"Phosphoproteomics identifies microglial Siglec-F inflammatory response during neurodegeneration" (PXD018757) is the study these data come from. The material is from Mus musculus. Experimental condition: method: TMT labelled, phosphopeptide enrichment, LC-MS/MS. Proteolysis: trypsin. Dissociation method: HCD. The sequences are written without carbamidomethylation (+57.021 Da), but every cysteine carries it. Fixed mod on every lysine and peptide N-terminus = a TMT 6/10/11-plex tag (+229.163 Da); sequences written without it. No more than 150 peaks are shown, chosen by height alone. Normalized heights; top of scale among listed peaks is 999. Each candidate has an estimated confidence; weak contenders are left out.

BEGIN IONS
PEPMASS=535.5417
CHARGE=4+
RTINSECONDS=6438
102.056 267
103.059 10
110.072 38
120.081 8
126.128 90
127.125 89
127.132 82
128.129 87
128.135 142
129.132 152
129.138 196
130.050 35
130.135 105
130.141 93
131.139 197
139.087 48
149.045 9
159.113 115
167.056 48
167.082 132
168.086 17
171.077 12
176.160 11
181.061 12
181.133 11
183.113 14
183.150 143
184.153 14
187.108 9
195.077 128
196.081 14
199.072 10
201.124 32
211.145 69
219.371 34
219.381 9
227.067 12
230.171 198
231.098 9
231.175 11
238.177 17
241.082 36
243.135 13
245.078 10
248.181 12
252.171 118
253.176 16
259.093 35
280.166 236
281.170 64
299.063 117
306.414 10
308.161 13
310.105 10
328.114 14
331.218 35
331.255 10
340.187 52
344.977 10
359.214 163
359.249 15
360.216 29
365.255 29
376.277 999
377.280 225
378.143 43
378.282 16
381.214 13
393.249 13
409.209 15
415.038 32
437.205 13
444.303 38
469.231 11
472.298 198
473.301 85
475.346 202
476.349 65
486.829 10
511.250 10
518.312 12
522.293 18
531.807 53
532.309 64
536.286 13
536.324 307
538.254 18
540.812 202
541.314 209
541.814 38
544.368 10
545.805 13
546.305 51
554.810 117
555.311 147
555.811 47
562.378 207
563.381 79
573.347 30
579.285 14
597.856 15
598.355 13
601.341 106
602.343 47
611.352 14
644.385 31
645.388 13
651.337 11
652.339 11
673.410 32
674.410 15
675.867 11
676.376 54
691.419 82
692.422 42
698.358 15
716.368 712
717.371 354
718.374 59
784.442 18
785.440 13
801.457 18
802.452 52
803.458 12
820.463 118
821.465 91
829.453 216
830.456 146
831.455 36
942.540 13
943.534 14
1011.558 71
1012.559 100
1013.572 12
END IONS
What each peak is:
y1: 376.28
y2: 475.35
y2^2+: 238.18
y3: 562.38
y4: 691.42
y5: 820.46
b1: 359.21
b2: 472.30
b3: 601.34
b4: 716.37
b5: 829.45
b6: 942.54
y1-NH3: 359.25
y3-H2O: 544.37
y4-H2O: 673.41
y5-H2O: 802.45
b4-H2O: 698.36
b7-H3PO4: 1011.56
a1: 331.22
a2: 444.30
a3: 573.35
a5: 801.46
internal SV-CO: 159.11
internal PL-CO: 183.15
internal SV: 187.11
internal PL: 211.15
internal ED-H2O: 227.07
internal EE-CO: 231.10
internal EE-H2O: 241.08
internal LE: 243.14
internal ED: 245.08
internal EE: 259.09
internal PLE: 340.19
internal LS[+79.9663]P: 378.14
internal PLEE: 469.23
imm(E): 102.06
cleaved tag: 230.17
reporter ion: 126.13
reporter ion: 127.13
reporter ion: 127.13
reporter ion: 128.13
reporter ion: 128.14
reporter ion: 129.13
reporter ion: 129.14
reporter ion: 130.14
reporter ion: 130.14
reporter ion: 131.14
imm(E) isotope: 103.06
internal PL-CO isotope: 184.15
cleaved tag isotope: 231.18
b1 isotope: 360.22
y1 isotope: 377.28
y1 2nd isotope: 378.28
b2 isotope: 473.30
y2 isotope: 476.35
y3 isotope: 563.38
b3 isotope: 602.34
y4-H2O isotope: 674.41
y4 isotope: 692.42
b4 isotope: 717.37
b4 2nd isotope: 718.37
y5-H2O isotope: 803.46
y5 isotope: 821.47
b5 isotope: 830.46
b5 2nd isotope: 831.46
Candidate: ELEDLLS[+79.9663]PLEESVK - high
Modifications: phosphorylation on S7; Chemical formula: C86[13C]8H158N17[15N]2O34P; Precursor error: +9.9 ppm; Intensity explained: 70%; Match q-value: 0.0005; Protein: Nuclear pore glycoprotein p62 (Nup62, Q63850); Neutral mass: 2138.138 Da; Residues whose order the peaks leave open: S7-L9